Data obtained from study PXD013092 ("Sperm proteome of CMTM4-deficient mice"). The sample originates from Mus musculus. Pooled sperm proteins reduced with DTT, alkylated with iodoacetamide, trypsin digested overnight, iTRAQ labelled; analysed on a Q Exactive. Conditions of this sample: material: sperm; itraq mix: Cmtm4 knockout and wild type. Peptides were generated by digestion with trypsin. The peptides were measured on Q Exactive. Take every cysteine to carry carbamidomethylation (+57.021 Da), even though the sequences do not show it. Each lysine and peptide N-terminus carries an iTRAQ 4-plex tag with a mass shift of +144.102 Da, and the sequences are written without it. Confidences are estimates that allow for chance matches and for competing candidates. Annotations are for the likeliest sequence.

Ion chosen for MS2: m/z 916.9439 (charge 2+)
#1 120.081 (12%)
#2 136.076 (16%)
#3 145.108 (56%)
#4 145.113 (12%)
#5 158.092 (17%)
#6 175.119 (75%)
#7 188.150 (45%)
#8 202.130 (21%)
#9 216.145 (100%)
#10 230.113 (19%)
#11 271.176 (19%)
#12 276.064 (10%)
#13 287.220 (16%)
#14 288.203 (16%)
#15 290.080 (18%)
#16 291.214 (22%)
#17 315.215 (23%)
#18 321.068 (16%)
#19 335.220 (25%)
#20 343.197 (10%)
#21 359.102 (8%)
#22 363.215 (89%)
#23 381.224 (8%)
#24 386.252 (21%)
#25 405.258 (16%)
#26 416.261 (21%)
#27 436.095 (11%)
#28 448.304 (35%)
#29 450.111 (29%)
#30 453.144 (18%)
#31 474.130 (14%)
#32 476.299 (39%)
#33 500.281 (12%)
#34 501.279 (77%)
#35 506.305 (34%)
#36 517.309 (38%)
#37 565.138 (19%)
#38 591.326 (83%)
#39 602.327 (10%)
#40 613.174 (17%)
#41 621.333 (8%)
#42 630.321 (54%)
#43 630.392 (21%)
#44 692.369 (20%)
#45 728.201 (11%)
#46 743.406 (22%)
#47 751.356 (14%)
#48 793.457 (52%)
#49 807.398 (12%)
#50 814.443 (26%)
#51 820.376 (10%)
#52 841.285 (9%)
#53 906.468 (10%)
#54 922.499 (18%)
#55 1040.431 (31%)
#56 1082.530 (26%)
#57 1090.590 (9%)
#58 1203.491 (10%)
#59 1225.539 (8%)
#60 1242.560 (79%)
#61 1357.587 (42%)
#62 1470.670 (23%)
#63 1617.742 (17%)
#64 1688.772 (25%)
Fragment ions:
ion	m/z
y1	175.119
y2	288.203
y3	416.261
y4	517.309
y5	630.392
y6	793.457
y7	922.499
y8	1082.530
y9	1242.560
y10	1357.587
y11	1470.670
y12	1617.742
b1	216.145
b2	363.215
b3	476.299
b4	591.326
b5	751.356
b7	1040.431
b8	1203.491
y1-NH3	158.092
y2-NH3	271.176
y4-NH3	500.281
y9-NH3	1225.539
a1	188.150
a2	335.220
a3	448.304
internal TQ	230.113
internal DC	276.064
internal CE	290.080
internal CC	321.068
internal ITQ	343.197
internal DCC	436.095
internal CCE	450.111
internal CEY	453.144
internal DCCE	565.138
internal CCEY	613.174
F immonium	120.081
Y immonium	136.076
intact tag	145.108
Interpretation: AFLDCCEYITQLR
P(correct): 99%
Mods: only the fixed ones | Chemical formula: C77[13C]3H125N20[15N]O24S2 | Calculated monoisotopic mass: 1831.8719 Da | Error: +0.7 ppm | Intensity explained: 71% | Backbone bonds with an ion: 12 of 12